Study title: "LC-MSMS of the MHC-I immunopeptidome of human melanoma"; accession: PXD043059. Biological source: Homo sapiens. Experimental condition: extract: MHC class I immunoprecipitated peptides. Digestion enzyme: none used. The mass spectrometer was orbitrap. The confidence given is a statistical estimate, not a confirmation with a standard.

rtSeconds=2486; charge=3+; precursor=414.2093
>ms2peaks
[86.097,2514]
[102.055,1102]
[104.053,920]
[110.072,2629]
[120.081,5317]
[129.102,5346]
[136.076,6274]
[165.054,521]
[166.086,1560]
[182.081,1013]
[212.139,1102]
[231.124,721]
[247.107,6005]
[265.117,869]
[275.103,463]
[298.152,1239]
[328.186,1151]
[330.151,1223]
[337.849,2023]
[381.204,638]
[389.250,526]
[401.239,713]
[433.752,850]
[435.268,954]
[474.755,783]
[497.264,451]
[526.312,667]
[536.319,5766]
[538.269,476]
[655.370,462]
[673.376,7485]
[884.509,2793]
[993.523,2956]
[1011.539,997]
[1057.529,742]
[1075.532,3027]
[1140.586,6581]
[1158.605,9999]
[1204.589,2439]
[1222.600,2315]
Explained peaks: y1 166.086 | y3 435.268 | y4 536.319 | y5 673.376 | y6^2+ 401.239 | y7^2+ 474.755 | b8 1075.532 | b8^2+ 538.269 | y5-H2O 655.370 | y5-H2O^2+ 328.186 | y7-CH4SO 884.509 | b2-H2O 275.103 | b8-CH4SO 1011.539 | b8-H2O 1057.529 | a1 102.055 | a2 265.117 | imm. L/I 86.097 | imm. M 104.053 | imm. H 110.072 | imm. F 120.081 | imm. Y 136.076
Proposed sequence: EYM(+15.99)KHTRLF
Confidence: very strong
Calculated monoisotopic mass: 1239.6070 Da
Matched intensity: 50%
Bonds covered: 6 of 8
From protein: Protein flightless-1 homolog (FLII, Q13045)
Position in protein: 1159-1167
Precursor neutral mass: 1239.606 Da
Residues the ladder does not order: E1-Y2, R7-L8